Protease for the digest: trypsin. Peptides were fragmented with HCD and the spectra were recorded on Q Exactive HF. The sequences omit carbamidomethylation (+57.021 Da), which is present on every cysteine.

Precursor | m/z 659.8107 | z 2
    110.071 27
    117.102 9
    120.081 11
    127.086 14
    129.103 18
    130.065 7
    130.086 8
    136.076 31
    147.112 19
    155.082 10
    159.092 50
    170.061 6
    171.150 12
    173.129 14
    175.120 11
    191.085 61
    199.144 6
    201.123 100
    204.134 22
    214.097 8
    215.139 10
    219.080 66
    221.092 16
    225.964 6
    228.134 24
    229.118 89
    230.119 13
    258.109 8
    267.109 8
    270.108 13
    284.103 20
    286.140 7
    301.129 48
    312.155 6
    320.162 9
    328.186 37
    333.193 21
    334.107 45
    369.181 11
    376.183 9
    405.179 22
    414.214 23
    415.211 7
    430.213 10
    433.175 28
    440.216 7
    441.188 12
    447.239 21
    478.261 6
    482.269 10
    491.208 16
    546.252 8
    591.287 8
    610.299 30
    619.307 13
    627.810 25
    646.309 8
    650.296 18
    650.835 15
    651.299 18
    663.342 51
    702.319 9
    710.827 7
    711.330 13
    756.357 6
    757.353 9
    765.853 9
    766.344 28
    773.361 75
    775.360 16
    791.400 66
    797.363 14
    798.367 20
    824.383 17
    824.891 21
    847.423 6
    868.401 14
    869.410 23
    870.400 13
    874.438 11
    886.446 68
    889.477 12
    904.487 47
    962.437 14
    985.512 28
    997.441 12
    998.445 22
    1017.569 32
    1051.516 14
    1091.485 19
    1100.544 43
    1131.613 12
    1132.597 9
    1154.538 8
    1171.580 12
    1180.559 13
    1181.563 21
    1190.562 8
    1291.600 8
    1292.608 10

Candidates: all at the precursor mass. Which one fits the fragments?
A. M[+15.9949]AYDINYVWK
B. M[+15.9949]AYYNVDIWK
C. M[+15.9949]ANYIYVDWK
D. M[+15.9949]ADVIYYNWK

M[+15.9949]ADVIYYNWK, option D. b and y ions matched in the spectrum: 5 for A, 5 for B, 5 for C and 12 for D.

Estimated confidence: 99%
Ions assigned: 129.103: y1-H2O, 130.086: y1-NH3, 136.076: imm(Y), 147.112: y1, 155.082: b2-CH4SO, 159.092: imm(W), 191.085: a2, 219.080: b2, 270.108: b3-CH4SO, 286.140: int ADV, 328.186: int DVI, 333.193: y2, 334.107: b3, 405.179: a4, 430.213: y3-NH3, 433.175: b4, 440.216: int IYY, 447.239: y3, 610.299: y4, 627.810: parent-CH4SO(2+), 651.299: parent-NH3(2+), 773.361: y5, 886.446: y6, 985.512: y7, 1100.544: y8, 1171.580: y9
Looks chimeric with: WNLLQGQTTTR/2 at m/z 659.35, with 175.120: y1, 301.129: b2, 414.214: b3, 478.261: y4, 663.342: y6, 791.400: y7, 904.487: y8, 1017.569: y9, 1131.613: y10